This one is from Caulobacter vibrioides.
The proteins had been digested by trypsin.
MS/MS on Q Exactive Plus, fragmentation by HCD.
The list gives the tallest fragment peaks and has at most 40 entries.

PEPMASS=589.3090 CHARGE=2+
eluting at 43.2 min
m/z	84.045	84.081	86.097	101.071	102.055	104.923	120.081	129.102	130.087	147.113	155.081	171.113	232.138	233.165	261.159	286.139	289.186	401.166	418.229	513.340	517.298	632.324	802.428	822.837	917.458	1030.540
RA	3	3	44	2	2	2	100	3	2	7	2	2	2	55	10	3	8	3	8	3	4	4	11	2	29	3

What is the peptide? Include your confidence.
FLDGLDVEAAK
Match confidence: near certain

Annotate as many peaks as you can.
- 84.045: imm. E-H2O
- 84.081: imm. K-NH3
- 86.097: imm. L/I
- 102.055: imm. E
- 120.081: imm. F
- 129.102: y1-H2O
- 130.087: y1-NH3
- 147.113: y1
- 171.113: internal-GL
- 233.165: a2
- 261.159: b2
- 286.139: internal-LDG
- 289.186: y3
- 401.166: internal-DGLD
- 418.229: y4
- 517.298: y5
- 632.324: y6
- 802.428: y8
- 917.458: y9
- 1030.540: y10

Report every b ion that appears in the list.
b2.

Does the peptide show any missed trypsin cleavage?
Zero.

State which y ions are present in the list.
y1, y3, y4, y5, y6, y8, y9 and y10.

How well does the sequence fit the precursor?
The calculated m/z comes out at 589.3086, for an error of +0.7 ppm.